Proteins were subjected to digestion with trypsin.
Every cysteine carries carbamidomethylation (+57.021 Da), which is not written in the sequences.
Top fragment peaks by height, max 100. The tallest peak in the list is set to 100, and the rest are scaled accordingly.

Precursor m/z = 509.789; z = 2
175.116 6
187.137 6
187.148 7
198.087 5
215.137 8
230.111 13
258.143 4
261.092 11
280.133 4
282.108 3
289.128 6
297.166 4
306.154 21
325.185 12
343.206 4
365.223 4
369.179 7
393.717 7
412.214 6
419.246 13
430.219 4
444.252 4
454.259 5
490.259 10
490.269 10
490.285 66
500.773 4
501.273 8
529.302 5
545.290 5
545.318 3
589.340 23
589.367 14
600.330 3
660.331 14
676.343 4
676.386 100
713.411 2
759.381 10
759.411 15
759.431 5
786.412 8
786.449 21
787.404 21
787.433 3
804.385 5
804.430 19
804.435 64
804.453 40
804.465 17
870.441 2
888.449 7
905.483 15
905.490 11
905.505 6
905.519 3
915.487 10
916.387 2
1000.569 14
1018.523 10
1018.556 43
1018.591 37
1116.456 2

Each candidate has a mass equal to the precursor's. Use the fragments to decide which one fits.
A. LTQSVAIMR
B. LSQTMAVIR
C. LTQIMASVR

Candidate A. The counts of b and y ions that match are 12 for A, 3 for B and 5 for C.

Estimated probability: 0.99
Fragment annotation:
175.12: y1
215.14: b2
230.11: internal TQ
258.14: internal SVA
289.13: y2-NH3
306.15: y2
325.19: b3-H2O
393.72: y7-H2O++
412.21: b4-H2O
419.25: y3
430.22: b4
490.29: y4
500.77: precursor-H2O++
501.27: precursor-NH3++
529.30: b5
589.34: y5
600.33: b6
676.39: y6
713.41: b7
786.41: y7-H2O
787.40: y7-NH3
804.44: y7
888.45: y8-NH3
905.49: y8